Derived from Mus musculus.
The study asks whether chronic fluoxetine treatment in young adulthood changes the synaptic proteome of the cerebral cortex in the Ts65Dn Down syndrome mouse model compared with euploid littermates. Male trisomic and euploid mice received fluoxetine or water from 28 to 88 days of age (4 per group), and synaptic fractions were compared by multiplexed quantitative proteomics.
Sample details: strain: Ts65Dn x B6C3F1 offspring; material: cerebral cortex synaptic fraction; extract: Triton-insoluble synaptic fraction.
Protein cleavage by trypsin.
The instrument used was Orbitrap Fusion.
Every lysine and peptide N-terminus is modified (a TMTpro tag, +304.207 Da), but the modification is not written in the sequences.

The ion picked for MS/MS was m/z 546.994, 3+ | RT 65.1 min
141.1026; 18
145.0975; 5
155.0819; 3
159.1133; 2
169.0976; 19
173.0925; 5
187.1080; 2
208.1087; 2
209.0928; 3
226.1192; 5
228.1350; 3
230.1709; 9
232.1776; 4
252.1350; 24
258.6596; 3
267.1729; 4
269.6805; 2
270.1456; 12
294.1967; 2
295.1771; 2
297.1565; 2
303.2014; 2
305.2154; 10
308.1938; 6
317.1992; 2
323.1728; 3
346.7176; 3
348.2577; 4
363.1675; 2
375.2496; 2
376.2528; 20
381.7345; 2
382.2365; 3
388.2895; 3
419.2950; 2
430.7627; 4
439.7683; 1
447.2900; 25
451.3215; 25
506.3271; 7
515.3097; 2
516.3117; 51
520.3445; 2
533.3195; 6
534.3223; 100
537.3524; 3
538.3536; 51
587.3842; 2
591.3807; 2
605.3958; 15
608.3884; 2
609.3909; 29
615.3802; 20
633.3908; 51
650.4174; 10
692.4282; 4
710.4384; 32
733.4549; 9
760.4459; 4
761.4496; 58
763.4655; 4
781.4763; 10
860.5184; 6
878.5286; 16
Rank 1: AASVQPATASK
How sure: very high, 99%
Modifications: only the fixed ones
Elemental formula: C59[13C]14H125N15[15N]4O22
Monoisotopic mass: 1637.9598 Da
Bond coverage: 10 of 10
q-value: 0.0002
Protein match: Protein piccolo (Pclo, Q9QYX7)
Residues: 606-616
Protein's organism: Mus musculus
Matched peaks:
141.1026,int. PA-CO
145.0975,int. AT-CO
155.0819,int. AT-H2O
159.1133,int. SV-CO
169.0976,int. PA
173.0925,int. AT
187.1080,int. SV
226.1192,int. QP
228.1350,int. VQ
252.1350,int. PAT-H2O
269.6805,y2++
270.1456,int. PAT
297.1565,int. QPA
305.2154,tag ion
346.7176,y4-H2O++
348.2577,a1+
376.2528,b1+
382.2365,y5-H2O++
419.2950,a2+
430.7627,y6-H2O++
439.7683,y6++
447.2900,b2+
451.3215,y1+
506.3271,a3+
516.3117,b3-H2O+
520.3445,y2-H2O+
534.3223,b3+
538.3536,y2+
591.3807,y3-H2O+
605.3958,a4+
609.3909,y3+
615.3802,b4-H2O+
633.3908,b4+
692.4282,y4-H2O+
710.4384,y4+
733.4549,a5+
761.4496,b5+
763.4655,y5-H2O+
781.4763,y5+
860.5184,y6-H2O+
878.5286,y6+